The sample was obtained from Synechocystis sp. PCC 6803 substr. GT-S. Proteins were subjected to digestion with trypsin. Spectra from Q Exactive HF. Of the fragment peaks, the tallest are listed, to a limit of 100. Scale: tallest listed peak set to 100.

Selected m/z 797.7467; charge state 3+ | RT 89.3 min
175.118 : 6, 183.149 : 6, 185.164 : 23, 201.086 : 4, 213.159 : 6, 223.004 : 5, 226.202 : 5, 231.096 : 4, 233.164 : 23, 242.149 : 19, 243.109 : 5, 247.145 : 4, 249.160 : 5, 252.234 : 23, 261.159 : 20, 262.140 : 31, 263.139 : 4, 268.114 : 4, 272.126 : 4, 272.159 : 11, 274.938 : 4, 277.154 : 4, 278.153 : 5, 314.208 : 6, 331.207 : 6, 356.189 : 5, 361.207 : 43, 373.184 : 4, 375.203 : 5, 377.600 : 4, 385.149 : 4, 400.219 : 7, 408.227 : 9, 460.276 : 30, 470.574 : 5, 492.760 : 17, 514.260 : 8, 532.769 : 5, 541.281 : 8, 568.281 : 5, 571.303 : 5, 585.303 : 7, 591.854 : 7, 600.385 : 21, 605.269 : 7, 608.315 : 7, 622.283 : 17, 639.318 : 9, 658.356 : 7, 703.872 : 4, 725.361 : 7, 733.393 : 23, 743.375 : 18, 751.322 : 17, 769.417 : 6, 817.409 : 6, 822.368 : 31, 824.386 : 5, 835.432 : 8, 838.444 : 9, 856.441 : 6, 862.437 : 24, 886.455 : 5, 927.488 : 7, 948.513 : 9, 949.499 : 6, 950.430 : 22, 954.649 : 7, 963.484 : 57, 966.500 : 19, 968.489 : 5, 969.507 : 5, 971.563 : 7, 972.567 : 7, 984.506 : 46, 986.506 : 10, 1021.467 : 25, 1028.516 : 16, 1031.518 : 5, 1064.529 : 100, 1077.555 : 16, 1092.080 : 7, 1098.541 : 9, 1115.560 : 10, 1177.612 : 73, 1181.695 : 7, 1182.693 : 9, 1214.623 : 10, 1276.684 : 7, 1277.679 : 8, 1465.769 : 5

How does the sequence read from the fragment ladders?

Precursor record: m/z 797.7467 | charge 3+ | neutral mass 2390.218 Da.

y ions: C-terminus first, starting mass water plus a proton (19.018):
y2 262.140: +243.122 = tentatively D + K, or R + S, order unknown
y3 361.207: +99.067 = V
y4 460.276: +99.069 = V
y6 733.393: +273.117 = tentatively C(+57.02) + L/I, or S + W, order unknown
y7 862.437: +129.044 = E
y8 963.484: +101.047 = T
y9 1064.529: +101.045 = T
y10 1177.612: +113.083 = L/I
y11 1276.684: +99.072 = V
Last y ion to whole peptide (MH+): 1114.54 = a stretch that the mass alone does not identify

b-ion series, N-terminus onward, starting at 1.007 (a proton):
b? 272.159: +271.152 = a stretch that the mass alone does not identify
b? 400.219: +128.060 = Q
b? 514.260: +114.041 = N
b? 585.303: +71.043 = A
b? 743.375: +158.072 = tentatively A + S, or G + T, order unknown
b? 856.441: +113.066 = L/I
b? 927.488: +71.047 = A
b? 984.506: +57.018 = G
b? 1115.560: +131.054 = M
b? 1214.623: +99.063 = V

Putting the steps together: [271.152]QNA[158.072]LAGMVLTTE[273.117]VV[243.122]. This is not a full sequence. I and L are not distinguished.

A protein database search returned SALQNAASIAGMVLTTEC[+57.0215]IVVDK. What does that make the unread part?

SAL accounts for the 271.152 gap (calc. 271.153).
AS accounts for the 158.072 gap (calc. 158.069).
C[+57.0215]I accounts for the 273.117 gap (calc. 273.115).
DK accounts for the 243.122 gap (calc. 243.122).
Whole peptide: calculated 2390.219 Da, measured 2390.218.

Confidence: confident, 99%
Labelled peaks: y2 at 262.140, y3 at 361.207, y4 at 460.276, y6 at 733.393, y7 at 862.437, y8 at 963.484, y9 at 1064.529, y9^2+ at 532.769, y10 at 1177.612, y11 at 1276.684, b3 at 272.159, b4 at 400.219, b5 at 514.260, b6 at 585.303, b8 at 743.375, b9 at 856.441, b10 at 927.488, b11 at 984.506, b12 at 1115.560, b13 at 1214.623, b6-17 at 568.281, b7-17 at 639.318, b8-18 at 725.361, b9-18 at 838.444, b11-18 at 966.500, b12-17 at 1098.541, int. VL-28 at 185.164, int. VL at 213.159, int. TE at 231.096, int. LQ at 242.149, int. QN at 243.109, int. VLT at 314.208, y11 13C at 1277.679